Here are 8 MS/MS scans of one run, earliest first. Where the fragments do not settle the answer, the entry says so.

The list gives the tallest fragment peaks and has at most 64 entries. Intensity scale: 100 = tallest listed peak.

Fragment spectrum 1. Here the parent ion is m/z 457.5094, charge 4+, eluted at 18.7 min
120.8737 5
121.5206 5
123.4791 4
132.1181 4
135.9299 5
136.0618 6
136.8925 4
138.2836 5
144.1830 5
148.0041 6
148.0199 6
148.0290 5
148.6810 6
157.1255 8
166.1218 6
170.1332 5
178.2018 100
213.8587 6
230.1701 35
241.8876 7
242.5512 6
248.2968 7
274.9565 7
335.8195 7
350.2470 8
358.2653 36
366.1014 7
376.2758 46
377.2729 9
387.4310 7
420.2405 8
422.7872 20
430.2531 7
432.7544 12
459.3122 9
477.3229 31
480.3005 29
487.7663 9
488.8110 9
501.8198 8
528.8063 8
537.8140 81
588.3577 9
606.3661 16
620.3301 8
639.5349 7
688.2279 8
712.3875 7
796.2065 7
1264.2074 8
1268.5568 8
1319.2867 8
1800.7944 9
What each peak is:
230.1701,whole tag
358.2653,b1
376.2758,y1
422.7872,b3^2
459.3122,y2-H2O
477.3229,y2
480.3005,b4^2
528.8063,b5-H2O^2
537.8140,b5^2
588.3577,y3-H2O
606.3661,y3
Top candidate: [+229.1629]-KK[+229.1629]EDDM[+15.9949]ETK[+229.1629]
Confidence: strong
Competing matches: none close
Theoretical neutral mass: 1826.0064 Da | Error: +1.1 ppm | Bond coverage: 7 of 8 | From protein: Protein phosphatase methylesterase 1 (Ppme1, Q8BVQ5) | Species: Mus musculus

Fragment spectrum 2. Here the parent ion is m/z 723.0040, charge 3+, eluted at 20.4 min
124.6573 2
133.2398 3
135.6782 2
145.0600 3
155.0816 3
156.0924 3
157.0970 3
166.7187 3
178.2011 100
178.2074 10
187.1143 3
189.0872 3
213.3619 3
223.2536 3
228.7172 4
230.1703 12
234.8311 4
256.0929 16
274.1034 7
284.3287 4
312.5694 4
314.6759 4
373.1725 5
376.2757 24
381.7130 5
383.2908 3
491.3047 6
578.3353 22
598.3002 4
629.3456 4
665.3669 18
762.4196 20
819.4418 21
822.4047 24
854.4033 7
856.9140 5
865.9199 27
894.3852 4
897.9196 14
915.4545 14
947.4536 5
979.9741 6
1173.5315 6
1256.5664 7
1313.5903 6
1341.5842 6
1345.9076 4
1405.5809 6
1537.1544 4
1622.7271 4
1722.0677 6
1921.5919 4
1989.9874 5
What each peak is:
145.0600,b2
230.1703,whole tag
256.0929,b3-H2O
274.1034,b3
373.1725,b4
376.2757,y1
381.7130,y5^2
491.3047,y2
578.3353,y3
665.3669,y4
762.4196,y5
819.4418,y6
854.4033,y14^2
897.9196,y15^2
947.4536,y16^2
1405.5809,b14
Top candidate: GSEVSPRP[+15.9949]GSC[+57.0215]SMGPSSDK[+229.1629]
Confidence: weak
Competing matches: GSEVSPRPGSC[+57.0215]SM[+15.9949]GPSSDK[+229.1629] [very weak]
Same sequence; the site is what is uncertain.
From protein: Semaphorin-4A (Sema4a, Q62178) | Species: Mus musculus

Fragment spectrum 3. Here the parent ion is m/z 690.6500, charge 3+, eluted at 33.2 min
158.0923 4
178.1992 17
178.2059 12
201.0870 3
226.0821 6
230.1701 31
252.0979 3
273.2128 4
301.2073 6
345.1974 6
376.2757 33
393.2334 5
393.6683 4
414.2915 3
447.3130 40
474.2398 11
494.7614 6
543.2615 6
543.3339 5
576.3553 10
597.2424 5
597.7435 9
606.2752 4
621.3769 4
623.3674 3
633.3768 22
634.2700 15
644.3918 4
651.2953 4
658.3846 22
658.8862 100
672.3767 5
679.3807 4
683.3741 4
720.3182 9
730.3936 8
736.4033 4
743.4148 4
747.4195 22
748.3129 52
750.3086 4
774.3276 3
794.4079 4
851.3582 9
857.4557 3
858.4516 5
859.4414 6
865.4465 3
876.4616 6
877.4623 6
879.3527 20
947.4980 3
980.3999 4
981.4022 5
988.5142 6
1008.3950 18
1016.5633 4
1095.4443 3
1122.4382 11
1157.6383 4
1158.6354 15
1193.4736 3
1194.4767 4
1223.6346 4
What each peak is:
201.0870,int AE
230.1701,whole tag
345.1974,b1
376.2757,y1
447.3130,y2
474.2398,b2
576.3553,y3
606.2752,a3
633.3768,y4
634.2700,b3
720.3182,a4
730.3936,y5-NH3
747.4195,y5
748.3129,b4
851.3582,a5
858.4516,y6-H2O
859.4414,y6-NH3
876.4616,y6
877.4623,y6 isotope
879.3527,b5
947.4980,y7
980.3999,a6
981.4022,a6 isotope
1008.3950,b6
1122.4382,b7
1193.4736,b8
1194.4767,b8 isotope
Top candidate: [+229.1629]-DEC[+57.0215]NMENAENGEAK[+229.1629] as its M+1 isotope
Confidence: very strong
Competing matches: none close
Theoretical neutral mass: 2067.9243 Da | Bond coverage: 13 of 13 | From protein: High mobility group nucleosome-binding domain-containing protein 5 (Hmgn5, Q9JL35) | Species: Mus musculus

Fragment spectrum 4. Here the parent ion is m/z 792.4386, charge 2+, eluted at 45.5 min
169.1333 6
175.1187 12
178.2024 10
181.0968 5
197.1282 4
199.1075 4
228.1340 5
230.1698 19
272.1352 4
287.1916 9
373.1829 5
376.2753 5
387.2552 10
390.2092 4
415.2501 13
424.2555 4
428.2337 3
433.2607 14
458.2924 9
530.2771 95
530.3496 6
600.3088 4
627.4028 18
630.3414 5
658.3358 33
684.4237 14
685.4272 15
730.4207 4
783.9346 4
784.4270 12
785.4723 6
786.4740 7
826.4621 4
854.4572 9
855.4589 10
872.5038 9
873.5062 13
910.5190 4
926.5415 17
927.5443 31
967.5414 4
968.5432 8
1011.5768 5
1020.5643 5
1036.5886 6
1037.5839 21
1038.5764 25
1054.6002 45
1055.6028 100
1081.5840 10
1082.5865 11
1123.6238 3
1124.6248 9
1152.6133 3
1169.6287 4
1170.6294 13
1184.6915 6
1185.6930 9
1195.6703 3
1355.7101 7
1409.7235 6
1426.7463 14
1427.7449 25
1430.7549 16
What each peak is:
175.1187,y1
230.1698,whole tag
272.1352,y2-NH3
287.1916,b1
373.1829,y3-NH3
387.2552,a2
390.2092,y3
415.2501,b2
424.2555,int PVLN
530.2771,b3
600.3088,y5-NH3
630.3414,a4
658.3358,b4
730.4207,y6
826.4621,a6
854.4572,b6
855.4589,b6 isotope
926.5415,y8
967.5414,b7
1036.5886,y9-H2O
1054.6002,y9
1081.5840,b8
1082.5865,b8 isotope
1169.6287,y10
Top candidate: [+229.1629]-GQN[+0.9840]QPVLNITNR
Confidence: very strong
Competing matches: none close
Theoretical neutral mass: 1582.8630 Da | Error: -0.2 ppm | Bond coverage: 9 of 11 | From protein: Carbamoyl-phosphate synthase [ammonia], mitochondrial (Cps1, Q8C196) | Species: Mus musculus

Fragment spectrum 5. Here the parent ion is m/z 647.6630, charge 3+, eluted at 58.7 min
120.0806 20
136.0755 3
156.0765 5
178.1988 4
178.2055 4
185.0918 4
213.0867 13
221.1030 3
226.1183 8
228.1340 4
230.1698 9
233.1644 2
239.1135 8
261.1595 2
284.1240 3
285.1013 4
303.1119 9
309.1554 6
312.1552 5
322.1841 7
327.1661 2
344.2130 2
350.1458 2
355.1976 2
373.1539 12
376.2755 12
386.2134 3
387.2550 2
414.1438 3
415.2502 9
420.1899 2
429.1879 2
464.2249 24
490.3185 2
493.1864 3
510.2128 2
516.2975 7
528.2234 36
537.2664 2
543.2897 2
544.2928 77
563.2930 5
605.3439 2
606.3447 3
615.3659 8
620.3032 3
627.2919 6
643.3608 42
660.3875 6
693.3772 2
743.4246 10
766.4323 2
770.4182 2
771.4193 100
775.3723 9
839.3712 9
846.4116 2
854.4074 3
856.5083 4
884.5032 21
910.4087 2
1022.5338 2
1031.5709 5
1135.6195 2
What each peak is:
120.0806,imm. F
156.0765,y1
185.0918,int PD-CO
213.0867,int PD
226.1183,int PQ
228.1340,int VQ
230.1698,whole tag
233.1644,int IF-CO
239.1135,y2-CH4SO
261.1595,int IF
284.1240,int APD
285.1013,y2-H2O
303.1119,y2
312.1552,int PDV
344.2130,b2
373.1539,int PQM[+15.9949]
387.2550,a3
414.1438,y3-NH3
415.2502,b3
420.1899,y7^2
464.2249,y4-CH4SO
510.2128,y4-H2O
516.2975,a4
528.2234,y4
537.2664,int PDVPQ
544.2928,b4
563.2930,y5-CH4SO
615.3659,a5
627.2919,y5
643.3608,b5
743.4246,a6
771.4193,b6
775.3723,y7-CH4SO
839.3712,y7
846.4116,y8-CH4SO
856.5083,a7
884.5032,b7
910.4087,y8
1031.5709,b8
Top candidate: [+229.1629]-GGAEVQIFAPDVPQM[+15.9949]H
Confidence: very strong
Competing matches: none close
Theoretical neutral mass: 1939.9665 Da | Error: +0.4 ppm | Bond coverage: 12 of 15

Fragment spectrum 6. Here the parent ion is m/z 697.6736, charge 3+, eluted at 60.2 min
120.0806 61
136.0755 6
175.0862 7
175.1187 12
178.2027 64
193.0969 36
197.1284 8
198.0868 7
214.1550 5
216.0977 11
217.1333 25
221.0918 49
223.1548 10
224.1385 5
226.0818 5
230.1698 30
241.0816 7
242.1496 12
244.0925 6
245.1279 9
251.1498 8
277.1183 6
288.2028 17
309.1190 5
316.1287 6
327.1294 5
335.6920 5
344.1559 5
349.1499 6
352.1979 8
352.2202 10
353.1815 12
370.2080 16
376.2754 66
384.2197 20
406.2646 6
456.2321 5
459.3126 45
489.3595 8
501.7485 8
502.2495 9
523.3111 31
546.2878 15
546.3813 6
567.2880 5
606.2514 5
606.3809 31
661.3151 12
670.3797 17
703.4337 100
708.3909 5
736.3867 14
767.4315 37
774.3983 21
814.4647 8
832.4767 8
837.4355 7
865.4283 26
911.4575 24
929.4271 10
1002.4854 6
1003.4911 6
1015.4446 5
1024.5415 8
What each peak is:
120.0806,imm. F
175.1187,y1
230.1698,whole tag
288.2028,y2
456.2321,y7^2
546.2878,y4
661.3151,y5
736.3867,b4-CH4SO
774.3983,y6
865.4283,b5-CH4SO
911.4575,y7
929.4271,b5
1002.4854,b6-CH4SO
1003.4911,b6-CH4SO isotope
1024.5415,y8
Top candidate: [+229.1629]-M[+15.9949]FFEEHLHLDEEIR as its M+1 isotope
Confidence: moderate
Competing matches: none close

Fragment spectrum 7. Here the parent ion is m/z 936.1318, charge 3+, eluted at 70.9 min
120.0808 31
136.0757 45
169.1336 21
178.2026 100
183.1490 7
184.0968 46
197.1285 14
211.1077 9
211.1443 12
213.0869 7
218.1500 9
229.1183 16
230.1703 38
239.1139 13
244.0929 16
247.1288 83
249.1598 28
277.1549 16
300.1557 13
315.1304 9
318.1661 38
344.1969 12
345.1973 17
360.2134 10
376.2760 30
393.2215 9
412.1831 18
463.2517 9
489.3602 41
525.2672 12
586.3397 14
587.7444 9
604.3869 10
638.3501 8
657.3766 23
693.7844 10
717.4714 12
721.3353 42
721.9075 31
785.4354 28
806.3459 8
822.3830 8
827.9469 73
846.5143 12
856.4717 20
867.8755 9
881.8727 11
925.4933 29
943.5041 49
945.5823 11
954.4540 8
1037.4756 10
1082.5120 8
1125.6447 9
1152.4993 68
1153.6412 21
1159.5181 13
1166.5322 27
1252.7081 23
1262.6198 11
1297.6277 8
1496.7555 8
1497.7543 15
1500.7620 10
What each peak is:
120.0808,imm. F
230.1703,whole tag
345.1973,b1
376.2760,y1
489.3602,y2
604.3869,y3
717.4714,y4
721.3353,b4
822.3830,b5
827.9469,y12^2
846.5143,y5
945.5823,y6
1037.4756,b7
1152.4993,b8
Top candidate: [+229.1629]-DFNDTSQDPDFTQVVELDLK[+229.1629] with a sodium ion in place of a proton (+21.982 Da); the site is not settled
Confidence: strong
Competing matches: none close
From protein: Cytoplasmic aconitate hydratase (Aco1, P28271) | Species: Mus musculus

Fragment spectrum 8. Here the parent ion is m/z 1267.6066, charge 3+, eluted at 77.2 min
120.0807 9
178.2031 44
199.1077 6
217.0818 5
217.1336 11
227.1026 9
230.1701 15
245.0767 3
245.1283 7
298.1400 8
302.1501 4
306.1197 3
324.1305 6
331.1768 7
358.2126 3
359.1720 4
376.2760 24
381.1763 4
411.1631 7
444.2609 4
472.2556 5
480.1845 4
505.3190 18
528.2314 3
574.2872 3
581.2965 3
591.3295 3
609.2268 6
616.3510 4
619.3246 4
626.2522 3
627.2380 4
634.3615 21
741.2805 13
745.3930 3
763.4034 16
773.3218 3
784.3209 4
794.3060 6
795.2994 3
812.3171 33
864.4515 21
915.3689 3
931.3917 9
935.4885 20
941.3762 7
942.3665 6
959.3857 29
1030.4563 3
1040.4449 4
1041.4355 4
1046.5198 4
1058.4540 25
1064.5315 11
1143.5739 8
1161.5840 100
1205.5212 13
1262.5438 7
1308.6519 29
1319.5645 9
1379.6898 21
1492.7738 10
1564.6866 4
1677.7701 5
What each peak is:
120.0807,imm. F
199.1077,int PE-CO
217.0818,int SE
217.1336,int PF-CO
227.1026,int PE
230.1701,whole tag
245.0767,int DE
245.1283,int PF
298.1400,int PEA
302.1501,int GPF
306.1197,b3-H2O
324.1305,b3
358.2126,int PFL
359.1720,int FGGP
376.2760,y1
411.1631,b4
480.1845,b5-H2O
505.3190,y2
528.2314,int PEATE
574.2872,int PFLTD
581.2965,y8^2
609.2268,b6-H2O
616.3510,y3-H2O
627.2380,b6
634.3615,y3
741.2805,b7
745.3930,y4-H2O
763.4034,y4
784.3209,a8
794.3060,b8-H2O
812.3171,b8
864.4515,y5
931.3917,a9
935.4885,y6
941.3762,b9-H2O
942.3665,b9-NH3
959.3857,b9
1030.4563,a10
1040.4449,b10-H2O
1041.4355,b10-NH3
1046.5198,y7-H2O
1058.4540,b10
1064.5315,y7
1143.5739,y8-H2O
1161.5840,y8
1205.5212,b11
1262.5438,b12
1308.6519,y9
1319.5645,b13
1379.6898,y10
1492.7738,y11
Top candidate: ADHSSENAFVFGGPFLTDESSLLAFPEATEEEK[+229.1629]
Confidence: very strong
Competing matches: none close
Theoretical neutral mass: 3799.7944 Da | Error: +0.9 ppm | Bond coverage: 21 of 32 | From protein: Carboxylesterase 3A (Ces3a, Q63880) | Species: Mus musculus

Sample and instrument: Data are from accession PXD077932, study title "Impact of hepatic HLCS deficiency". The sample was obtained from Mus musculus. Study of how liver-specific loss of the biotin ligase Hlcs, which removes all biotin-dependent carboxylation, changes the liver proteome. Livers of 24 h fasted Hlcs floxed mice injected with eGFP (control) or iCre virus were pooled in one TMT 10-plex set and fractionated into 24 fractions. Experimental condition: run type: fraction series; material: liver; genotype: Hlcs floxed; time: 24 h fasted; tmt mix: eGFP-injected control and iCre-injected Hlcs liver knockout; fraction: 16. Peptides were produced with trypsin as the protease. Spectra were recorded on Orbitrap Fusion Lumos using HCD fragmentation.